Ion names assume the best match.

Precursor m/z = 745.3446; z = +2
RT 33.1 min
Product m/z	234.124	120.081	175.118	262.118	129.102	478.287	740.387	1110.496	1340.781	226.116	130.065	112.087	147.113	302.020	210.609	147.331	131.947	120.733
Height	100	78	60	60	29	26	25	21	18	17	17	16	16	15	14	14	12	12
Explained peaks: 175.118 (y1 +R); 478.287 (y3 +FR); 740.387 (y5 +FD); 262.118 (b2 +NF); 1110.496 (y9-NH3); 234.124 (a2); 112.087 (Imm-R-NH3); 120.081 (Imm-F)
Ranking:
* NFTSANDFDFRR: 0.90
Modified residues: none
Elemental formula: C65H92N20O21
Theoretical neutral mass: 1488.6746 Da
Precursor mass error: +0.0 ppm
Residues whose order the peaks leave open: N1-F2, T3-D7, F8-D9, F10-R11

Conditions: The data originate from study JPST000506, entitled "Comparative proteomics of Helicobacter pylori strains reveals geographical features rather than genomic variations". Experimental condition: organism: Helicobacter pylori. The protease here was trypsin.